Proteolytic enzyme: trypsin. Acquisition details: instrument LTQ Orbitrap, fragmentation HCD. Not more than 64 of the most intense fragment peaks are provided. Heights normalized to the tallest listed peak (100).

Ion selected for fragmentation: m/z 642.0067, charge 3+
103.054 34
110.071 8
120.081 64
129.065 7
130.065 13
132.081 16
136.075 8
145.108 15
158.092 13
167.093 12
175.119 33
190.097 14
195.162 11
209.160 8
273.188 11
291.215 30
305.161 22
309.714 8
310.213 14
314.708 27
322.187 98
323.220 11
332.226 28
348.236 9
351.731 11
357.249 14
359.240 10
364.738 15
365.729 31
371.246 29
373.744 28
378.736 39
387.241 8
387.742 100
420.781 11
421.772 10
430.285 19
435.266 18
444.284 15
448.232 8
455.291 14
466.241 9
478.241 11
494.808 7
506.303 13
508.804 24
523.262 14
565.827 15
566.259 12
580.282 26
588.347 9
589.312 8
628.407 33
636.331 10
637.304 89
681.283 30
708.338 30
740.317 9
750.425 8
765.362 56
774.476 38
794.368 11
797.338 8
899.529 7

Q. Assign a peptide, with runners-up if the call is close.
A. (+144.10)-K(+144.10)AGTQIENIDEDFR
Match confidence: 99%

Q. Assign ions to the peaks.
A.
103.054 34 ?
110.071 8 ?
120.081 64 imm(F)
129.065 7 int AG
130.065 13 ?
132.081 16 ?
136.075 8 ?
145.108 15 ?
158.092 13 y1-NH3+
167.093 12 ?
175.119 33 y1+
190.097 14 ?
195.162 11 ?
209.160 8 b1++
273.188 11 b3++
291.215 30 ?
305.161 22 y2-NH3+
309.714 8 ?
310.213 14 ?
314.708 27 b4-H2O++
322.187 98 y2+
323.220 11 ?
332.226 28 ?
348.236 9 ?
351.731 11 ?
357.249 14 ?
359.240 10 ?
364.738 15 ?
365.729 31 ?
371.246 29 ?
373.744 28 ?
378.736 39 b5-H2O++
387.241 8 ?
387.742 100 b5++
420.781 11 ?
421.772 10 ?
430.285 19 ?
435.266 18 ?
444.284 15 b6++
448.232 8 ?
455.291 14 ?
466.241 9 ?
478.241 11 ?
494.808 7 ?
506.303 13 ?
508.804 24 b7++
523.262 14 ?
565.827 15 b8++
566.259 12 y4+
580.282 26 ?
588.347 9 ?
589.312 8 ?
628.407 33 b4-H2O+
636.331 10 parent-NH3+++
637.304 89 ?
681.283 30 y5+
708.338 30 ?
740.317 9 ?
750.425 8 ?
765.362 56 ?
774.476 38 b5+
794.368 11 y6+
797.338 8 ?
899.529 7 ?

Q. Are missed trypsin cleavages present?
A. 1, C-terminal to K1.

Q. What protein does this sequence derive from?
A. Alpha-actinin-4 (ACTN4, O43707), residues 66 to 79.

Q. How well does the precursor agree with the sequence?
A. The calculated value is m/z 642.0053, and the resulting error is +2.1 ppm.